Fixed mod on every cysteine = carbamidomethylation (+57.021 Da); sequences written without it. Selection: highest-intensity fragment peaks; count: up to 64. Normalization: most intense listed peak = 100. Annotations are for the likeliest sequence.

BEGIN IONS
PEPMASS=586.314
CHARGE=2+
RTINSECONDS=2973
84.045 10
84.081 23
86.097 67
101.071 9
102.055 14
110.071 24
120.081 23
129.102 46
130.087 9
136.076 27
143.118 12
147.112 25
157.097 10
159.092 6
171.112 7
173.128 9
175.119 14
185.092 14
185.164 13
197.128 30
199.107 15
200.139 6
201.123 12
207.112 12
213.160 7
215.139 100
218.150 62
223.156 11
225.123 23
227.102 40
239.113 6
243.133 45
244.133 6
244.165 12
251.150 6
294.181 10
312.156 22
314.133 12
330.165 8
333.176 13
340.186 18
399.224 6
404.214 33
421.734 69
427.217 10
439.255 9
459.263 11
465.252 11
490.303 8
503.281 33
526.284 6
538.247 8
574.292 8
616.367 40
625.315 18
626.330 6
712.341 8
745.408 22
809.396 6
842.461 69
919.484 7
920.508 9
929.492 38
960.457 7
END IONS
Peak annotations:
m/z 84.045: imm E-H2O
m/z 84.081: imm K-NH3
m/z 86.097: imm L/I
m/z 102.055: a(1)
m/z 129.102: y(1)-H2O
m/z 130.087: y(1)-NH3
m/z 143.118: internal-VA-CO
m/z 147.112: y(1)
m/z 157.097: internal-SP-CO
m/z 171.112: internal-VA
m/z 185.092: internal-SP
m/z 185.164: internal-LV-CO
m/z 199.107: internal-PE-CO
m/z 200.139: y(2)-H2O
m/z 201.123: y(2)-NH3
m/z 213.160: internal-LV
m/z 215.139: a(2)
m/z 218.150: y(2)
m/z 225.123: b(2)-H2O
m/z 227.102: internal-PE
m/z 243.133: b(2)
m/z 312.156: b(3)-H2O
m/z 314.133: internal-SPE
m/z 330.165: b(3)
m/z 333.176: y(3)
m/z 340.186: internal-PEL
m/z 399.224: a(4)
m/z 404.214: y(4)
m/z 421.734: y(8)^2
m/z 427.217: b(4)
m/z 439.255: internal-PELV
m/z 465.252: y(9)^2
m/z 503.281: y(5)
m/z 538.247: b(5)-H2O
m/z 616.367: y(6)
m/z 625.315: internal-PELVAD
m/z 745.408: y(7)
m/z 842.461: y(8)
m/z 929.492: y(9)
Interpretation: ELSPELVADAK (confidence 50%); EISPELVADAK (confidence 50%)
These differ only by I and L, which have the same mass.
Precursor neutral mass: 1170.613 Da

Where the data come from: The sample under study is from Nasonia vitripennis. Enzymatic digestion was performed using trypsin. Spectra were acquired on Q Exactive HF.